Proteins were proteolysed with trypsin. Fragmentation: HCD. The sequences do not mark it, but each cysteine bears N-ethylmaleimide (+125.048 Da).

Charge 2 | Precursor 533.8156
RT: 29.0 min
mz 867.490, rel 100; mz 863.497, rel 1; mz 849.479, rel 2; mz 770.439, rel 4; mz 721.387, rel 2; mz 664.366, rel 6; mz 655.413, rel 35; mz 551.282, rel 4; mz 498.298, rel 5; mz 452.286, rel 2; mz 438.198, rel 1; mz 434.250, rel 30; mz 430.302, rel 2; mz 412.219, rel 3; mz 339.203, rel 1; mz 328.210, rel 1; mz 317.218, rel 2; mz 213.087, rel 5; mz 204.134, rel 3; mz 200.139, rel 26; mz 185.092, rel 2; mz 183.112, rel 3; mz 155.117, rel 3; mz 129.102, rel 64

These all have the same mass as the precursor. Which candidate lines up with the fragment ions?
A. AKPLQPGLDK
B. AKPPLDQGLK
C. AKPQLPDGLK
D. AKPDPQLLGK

It is D, AKPDPQLLGK.

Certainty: 0.99
Marked peaks: 129.102 y1-H2O, 183.112 b2-NH3, 185.092 int PD-CO, 200.139 b2, 204.134 y2, 213.087 int PD, 317.218 y3, 328.210 y6++, 339.203 int PQL, 412.219 b4, 430.302 y4, 434.250 y8++, 438.198 int PDPQ, 452.286 int PQLL, 498.298 y9++, 551.282 int PDPQL, 655.413 y6, 664.366 int PDPQLL, 770.439 y7, 849.479 y8-H2O, 863.497 b8, 867.490 y8